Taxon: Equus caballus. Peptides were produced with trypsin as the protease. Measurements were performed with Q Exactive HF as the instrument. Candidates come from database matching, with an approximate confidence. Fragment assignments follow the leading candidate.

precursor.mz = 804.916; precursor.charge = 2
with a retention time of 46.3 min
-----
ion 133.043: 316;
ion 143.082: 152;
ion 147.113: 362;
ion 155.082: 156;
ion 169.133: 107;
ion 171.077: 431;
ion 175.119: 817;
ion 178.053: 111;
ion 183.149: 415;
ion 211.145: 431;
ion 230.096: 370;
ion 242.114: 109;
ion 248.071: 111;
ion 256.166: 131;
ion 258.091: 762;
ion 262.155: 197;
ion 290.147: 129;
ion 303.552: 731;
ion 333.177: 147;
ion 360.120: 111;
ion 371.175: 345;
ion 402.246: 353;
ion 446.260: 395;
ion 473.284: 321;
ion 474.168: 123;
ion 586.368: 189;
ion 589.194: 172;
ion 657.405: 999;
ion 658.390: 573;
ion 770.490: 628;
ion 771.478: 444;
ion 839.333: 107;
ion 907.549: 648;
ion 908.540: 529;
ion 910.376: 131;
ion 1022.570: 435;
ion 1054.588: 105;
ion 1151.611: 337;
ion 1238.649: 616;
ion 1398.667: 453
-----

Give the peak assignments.
  175.119 y1+ +R
  402.246 y3+ +LN
  473.284 y4+ +A
  586.368 y5+ +L
  657.405 y6+ +A
  770.490 y7+ +L
  907.549 y8+ +H
  1022.570 y9+ +N(deam)
  1151.611 y10+ +E
  1238.649 y11+ +S
  211.145 b2+ +LP
  371.175 b3+ +C(cam)
  839.333 b7+
  183.149 a2+
  230.096 internal-PC(cam)-CO
  248.071 internal-C(cam)S
  256.166 internal-ALA
  258.091 internal-PC(cam)
  474.168 internal-PC(cam)SE
  589.194 internal-PC(cam)SEN(deam)
  133.043 imm(C(cam))

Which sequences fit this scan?
1. LPC(cam)SEN(deam)HLALALNR [0.98]

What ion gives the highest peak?
m/z 657.405: y6+, the last 6 residues (ALALNR), charge 1+.

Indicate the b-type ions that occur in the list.
b2, b3 and b7.

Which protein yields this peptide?
Albumin (ALB, P35747), residues 469 to 482.

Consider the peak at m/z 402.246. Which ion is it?
That peak, m/z 402.246, is y3+: the last 3 residues (LNR), charge 1+.